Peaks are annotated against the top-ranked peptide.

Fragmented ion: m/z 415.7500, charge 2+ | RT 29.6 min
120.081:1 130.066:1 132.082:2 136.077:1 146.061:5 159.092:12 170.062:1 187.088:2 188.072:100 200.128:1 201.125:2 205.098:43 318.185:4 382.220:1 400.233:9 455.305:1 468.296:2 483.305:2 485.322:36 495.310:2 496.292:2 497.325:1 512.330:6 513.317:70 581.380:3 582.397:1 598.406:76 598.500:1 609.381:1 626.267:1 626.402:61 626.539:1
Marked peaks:
ion	m/z
immonium W	159.092
y1-H2O	187.088
y1	205.098
y2	318.185
b4-H2O	382.220
b4	400.233
a5	485.322
b5-H2O	495.310
b5-NH3	496.292
b5	513.317
a6	598.406
b6-NH3	609.381
b6	626.402
Candidate peptides:
  TRAAIIW	very likely, 90%
Modifications: none
Precursor error: +5.3 ppm
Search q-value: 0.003
Source protein: Acetyl-coenzyme A synthetase (acs, A0A6N7ISH7)
Observed mass: 829.485 Da
Peptide ends: one end was not made by the enzyme
Residues whose order the peaks leave open: T1-A4

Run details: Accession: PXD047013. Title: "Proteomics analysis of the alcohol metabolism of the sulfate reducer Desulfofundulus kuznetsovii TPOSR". Organism(s): Desulfofundulus sp. TPOSR. Sample details: strain: TPOSR (DSM 110707); genome: GCF_011393055.1; material: cells; treatment: methanol (20 mM) as electron donor; time: mid-exponential phase. Digestion enzyme: trypsin. Acquired on Orbitrap Exploris 480 with HCD.